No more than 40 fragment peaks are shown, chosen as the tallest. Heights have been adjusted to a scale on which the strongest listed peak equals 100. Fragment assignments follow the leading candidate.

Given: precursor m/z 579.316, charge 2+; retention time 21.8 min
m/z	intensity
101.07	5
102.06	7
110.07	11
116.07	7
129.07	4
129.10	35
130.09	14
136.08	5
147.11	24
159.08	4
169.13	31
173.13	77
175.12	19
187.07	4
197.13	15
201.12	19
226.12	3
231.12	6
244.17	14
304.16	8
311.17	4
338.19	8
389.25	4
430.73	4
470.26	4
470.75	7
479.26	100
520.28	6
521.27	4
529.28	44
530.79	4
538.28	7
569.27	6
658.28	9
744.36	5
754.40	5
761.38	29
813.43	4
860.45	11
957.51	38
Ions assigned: immonium E (102.06); y1-H2O (129.10); y1-NH3 (130.09); y1 (147.11); PV-CO internal (169.13); a2 (173.13); PV internal (197.13); b2 (201.12); PVN internal (311.17); y3 (389.25); y7 2+ (430.73); y8-NH3 2+ (470.75); y8 2+ (479.26); y6-NH3 (744.36); y6 (761.38); y7 (860.45); y8 (957.51)
First choice: SIPVNEENKK (0.99)
Modifications: none
Intensity explained: 69%
Backbone bonds with an ion: 5 of 9
From protein: E3 ubiquitin-protein ligase SMURF2 (SMURF2, Q9HAU4)
Observed mass: 1156.617 Da
Order not fixed by the main ion series: S1-I2, N5-E7, N8-K9

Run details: The sample was taken from Homo sapiens. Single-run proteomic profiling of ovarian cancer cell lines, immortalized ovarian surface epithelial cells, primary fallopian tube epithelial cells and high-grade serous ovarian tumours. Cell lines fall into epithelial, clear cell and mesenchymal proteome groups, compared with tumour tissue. Conditions of this sample: material: cell line; strain: IOSE397. Enzymatic digestion was performed using trypsin. MS2 fragmentation method: HCD.